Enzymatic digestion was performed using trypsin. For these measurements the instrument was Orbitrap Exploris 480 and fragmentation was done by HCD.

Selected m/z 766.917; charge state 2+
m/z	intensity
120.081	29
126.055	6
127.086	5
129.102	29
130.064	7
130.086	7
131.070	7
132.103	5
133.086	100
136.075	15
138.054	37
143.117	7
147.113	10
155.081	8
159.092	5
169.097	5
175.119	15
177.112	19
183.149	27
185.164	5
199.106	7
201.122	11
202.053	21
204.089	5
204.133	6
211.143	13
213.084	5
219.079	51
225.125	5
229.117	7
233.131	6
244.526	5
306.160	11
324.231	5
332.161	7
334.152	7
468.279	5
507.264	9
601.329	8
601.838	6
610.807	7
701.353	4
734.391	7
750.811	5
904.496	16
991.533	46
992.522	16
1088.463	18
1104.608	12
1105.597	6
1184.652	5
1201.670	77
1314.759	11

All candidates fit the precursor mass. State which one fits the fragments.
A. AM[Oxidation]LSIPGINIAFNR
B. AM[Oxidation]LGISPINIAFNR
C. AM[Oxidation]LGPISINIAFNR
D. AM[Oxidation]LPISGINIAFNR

D, AM[Oxidation]LPISGINIAFNR.

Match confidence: 0.99
Labelled peaks: y1 +R at 175.119, y4 +AFN at 507.264, y6 +NI at 734.391, y8 +GI at 904.496, y9 +S at 991.533, y10 +I at 1104.608, y11 +P at 1201.670, y11++ at 601.329, y12 +L at 1314.759, b2 +AM[Oxidation] at 219.079, b3 +L at 332.161, y11-NH3 at 1184.652, b2-CH4SO at 155.081, int(PISGI) at 468.279, imm(F) at 120.081